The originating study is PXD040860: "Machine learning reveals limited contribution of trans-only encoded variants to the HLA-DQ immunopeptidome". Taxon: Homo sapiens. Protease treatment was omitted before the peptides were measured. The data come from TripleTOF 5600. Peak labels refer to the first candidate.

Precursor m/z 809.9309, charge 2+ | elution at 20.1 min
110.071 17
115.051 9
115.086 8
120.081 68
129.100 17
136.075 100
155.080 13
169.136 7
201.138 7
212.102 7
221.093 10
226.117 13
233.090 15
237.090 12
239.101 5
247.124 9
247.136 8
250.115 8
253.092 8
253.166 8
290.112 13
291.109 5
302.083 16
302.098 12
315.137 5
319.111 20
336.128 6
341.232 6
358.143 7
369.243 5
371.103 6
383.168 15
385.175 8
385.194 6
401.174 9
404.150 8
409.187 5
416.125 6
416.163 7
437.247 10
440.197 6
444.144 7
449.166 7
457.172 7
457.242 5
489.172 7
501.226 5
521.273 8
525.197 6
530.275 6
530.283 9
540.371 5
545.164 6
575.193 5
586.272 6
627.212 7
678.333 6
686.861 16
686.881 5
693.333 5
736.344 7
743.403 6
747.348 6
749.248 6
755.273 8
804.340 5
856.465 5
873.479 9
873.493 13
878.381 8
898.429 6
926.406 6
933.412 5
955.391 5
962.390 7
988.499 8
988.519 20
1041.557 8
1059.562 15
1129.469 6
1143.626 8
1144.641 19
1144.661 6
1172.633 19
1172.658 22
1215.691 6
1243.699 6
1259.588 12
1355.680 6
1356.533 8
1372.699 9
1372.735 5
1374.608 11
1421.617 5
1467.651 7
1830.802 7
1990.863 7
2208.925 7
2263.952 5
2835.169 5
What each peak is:
- 247.124: y(2) +LD
- 341.232: b(3) +RLA
- 540.371: b(5) +KA
- 873.493: b(8) +AFD
- 437.247: b(8)++
- 988.519: b(9) +D
- 1059.562: b(10) +A
- 530.283: b(10)++
- 1172.633: b(11) +I
- 1243.699: b(12) +A
- 1372.735: b(13) +E
- 686.861: b(13)++
- 743.403: b(14)++ +L
- 253.166: b(2)-NH3
- 856.465: b(8)-NH3
- 1041.557: b(10)-H2O
- 521.273: b(10)-H2O++
- 1355.680: b(13)-NH3
- 1144.641: a(11)
- 1215.691: a(12)
- 302.098: int(DDA)
- 449.166: int(AFDD)
- 120.081: F immonium
Ranked matches:
#1 RLAKAAFDDAIAELD (near certain, 99%)
Modified residues: none | Formula: C71H115N19O24 | Calculated mass: 1617.8362 Da | Backbone bonds with an ion: 9 of 14 | Protein's organism: Homo sapiens | Measured neutral mass: 1617.847 Da